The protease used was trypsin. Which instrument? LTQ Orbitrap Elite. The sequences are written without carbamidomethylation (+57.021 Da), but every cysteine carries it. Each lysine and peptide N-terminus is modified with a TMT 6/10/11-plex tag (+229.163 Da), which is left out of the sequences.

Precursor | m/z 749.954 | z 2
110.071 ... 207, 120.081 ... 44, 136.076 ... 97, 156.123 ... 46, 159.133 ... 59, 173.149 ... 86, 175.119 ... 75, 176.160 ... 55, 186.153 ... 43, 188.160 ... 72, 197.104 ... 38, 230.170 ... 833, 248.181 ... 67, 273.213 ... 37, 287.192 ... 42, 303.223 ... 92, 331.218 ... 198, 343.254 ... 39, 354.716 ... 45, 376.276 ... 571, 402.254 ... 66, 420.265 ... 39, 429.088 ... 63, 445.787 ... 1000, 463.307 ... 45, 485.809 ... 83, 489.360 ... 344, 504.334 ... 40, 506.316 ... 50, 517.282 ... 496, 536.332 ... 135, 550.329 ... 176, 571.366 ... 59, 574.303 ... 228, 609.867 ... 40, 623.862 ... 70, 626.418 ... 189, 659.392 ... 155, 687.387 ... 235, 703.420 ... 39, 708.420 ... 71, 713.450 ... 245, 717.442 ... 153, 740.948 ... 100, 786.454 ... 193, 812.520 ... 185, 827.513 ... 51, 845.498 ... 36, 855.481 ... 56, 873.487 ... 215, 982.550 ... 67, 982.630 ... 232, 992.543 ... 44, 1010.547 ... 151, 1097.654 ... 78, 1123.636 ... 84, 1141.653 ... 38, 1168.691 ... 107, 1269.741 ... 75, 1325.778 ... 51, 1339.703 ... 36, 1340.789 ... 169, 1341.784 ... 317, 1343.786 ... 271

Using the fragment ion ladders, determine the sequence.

Charge 2+ and m/z 749.954 put the neutral mass of the precursor at 1497.893 Da.

y series (read from the C-terminus; start 19.018, water plus a proton):
y1 376.276: +357.258 = K(+229.16)
y2 489.360: +113.084 = L/I
y3 626.418: +137.058 = H
y4 713.450: +87.032 = S
y5 812.520: +99.070 = V
y7 982.630: +170.110 = perhaps A + V, or G + L/I (order unknown)
y8 1097.654: +115.024 = D
y9 1168.691: +71.037 = A
From the final y ion to the whole peptide (MH+): 330.21 = T with the terminal +229.16

b-ion ladder, read starting at the N-terminus, from a single proton (1.007):
b1 331.218: +330.211 = T with the terminal +229.16
b2 402.254: +71.036 = A
b3 517.282: +115.028 = D
b4 574.303: +57.021 = G
b5 687.387: +113.084 = L/I
b6 786.454: +99.067 = V
b7 873.487: +87.033 = S
b8 1010.547: +137.060 = H
b9 1123.636: +113.089 = L/I
Whole peptide (MH+, less water) minus the last b ion: 357.25 = K(+229.16)

The peptide in the match is TADGIVSHLK, at 1497.892 Da by calculation. Telling L from I takes more than these masses.

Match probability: 99%
Peaks accounted for:
  376.276 y1
  489.360 y2
  626.418 y3
  713.450 y4
  812.520 y5
  463.307 y6^2
  982.630 y7
  1097.654 y8
  1168.691 y9
  331.218 b1
  402.254 b2
  517.282 b3
  574.303 b4
  687.387 b5
  786.454 b6
  873.487 b7
  1010.547 b8
  1123.636 b9
  855.481 b7-H2O
  992.543 b8-H2O
  303.223 a1
  659.392 a5
  845.498 a7
  982.550 a8
  740.948 parent-H2O^2
  110.071 imm H
  230.170 intact tag